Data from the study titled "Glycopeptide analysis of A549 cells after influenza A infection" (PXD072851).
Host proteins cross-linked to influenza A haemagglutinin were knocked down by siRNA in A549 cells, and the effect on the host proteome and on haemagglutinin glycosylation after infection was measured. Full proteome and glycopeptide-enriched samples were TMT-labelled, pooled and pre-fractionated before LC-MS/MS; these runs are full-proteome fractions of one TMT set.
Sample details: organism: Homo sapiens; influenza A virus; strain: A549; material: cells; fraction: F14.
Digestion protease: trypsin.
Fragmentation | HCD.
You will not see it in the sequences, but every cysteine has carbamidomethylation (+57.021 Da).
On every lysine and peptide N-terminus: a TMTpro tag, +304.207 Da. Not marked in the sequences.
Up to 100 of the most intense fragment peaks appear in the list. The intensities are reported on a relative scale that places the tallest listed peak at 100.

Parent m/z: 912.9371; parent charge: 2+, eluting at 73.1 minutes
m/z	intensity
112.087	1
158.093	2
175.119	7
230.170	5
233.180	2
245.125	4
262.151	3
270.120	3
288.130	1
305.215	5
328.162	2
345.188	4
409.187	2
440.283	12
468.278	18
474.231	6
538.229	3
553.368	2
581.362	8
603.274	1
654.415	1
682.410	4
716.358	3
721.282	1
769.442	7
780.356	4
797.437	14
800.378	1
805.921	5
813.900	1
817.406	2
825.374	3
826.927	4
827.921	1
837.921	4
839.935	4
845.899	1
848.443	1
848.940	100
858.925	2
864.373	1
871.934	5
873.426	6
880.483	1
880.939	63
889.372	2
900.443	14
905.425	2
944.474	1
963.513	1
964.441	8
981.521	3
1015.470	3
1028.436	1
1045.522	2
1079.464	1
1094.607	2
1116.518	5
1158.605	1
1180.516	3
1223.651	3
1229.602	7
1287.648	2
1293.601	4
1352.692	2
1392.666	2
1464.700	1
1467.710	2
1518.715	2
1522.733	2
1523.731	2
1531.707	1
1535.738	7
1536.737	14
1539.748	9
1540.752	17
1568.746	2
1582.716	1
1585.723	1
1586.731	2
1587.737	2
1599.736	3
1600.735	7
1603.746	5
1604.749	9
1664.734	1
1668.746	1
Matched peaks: imm. R-NH3 = 112.087; y_1-NH3 = 158.093; y_1 = 175.119; y_2-NH3 = 245.125; y_2 = 262.151; whole tag = 305.215; y_3-CH4SO = 345.188; y_3 = 409.187; a_1 = 440.283; b_1 = 468.278; y_4-CH4SO = 474.231; y_4 = 538.229; a_2 = 553.368; b_2 = 581.362; y_5-CH4SO = 603.274; a_3 = 654.415; b_3 = 682.410; y_6-CH4SO = 716.358; a_4 = 769.442; y_6 = 780.356; b_4 = 797.437; y_7-CH4SO = 817.406; y_7-NH3 = 864.373; prec-CH4SO++ = 880.939; b_5 = 944.474; y_8-CH4SO = 964.441; b_6-CH4SO = 981.521; y_8 = 1028.436; b_6 = 1045.522; y_9-CH4SO = 1079.464; b_7-CH4SO = 1094.607; b_7 = 1158.605; y_10-CH4SO = 1180.516; b_8-CH4SO = 1223.651; b_8 = 1287.648; y_11-CH4SO = 1293.601; b_9-CH4SO = 1352.692
Peptide: YLTDM[Oxidation]TLEEM[Oxidation]SR
Confidence in the match: less likely
Could also be: YLTDM[Oxidation]TIEEM[Oxidation]SR [less likely]; YITDM[Oxidation]TLEEM[Oxidation]SR [less likely]; YITDM[Oxidation]TIEEM[Oxidation]SR [less likely]
The sequence fits with Ile and with Leu.
Precursor neutral mass: 1823.860 Da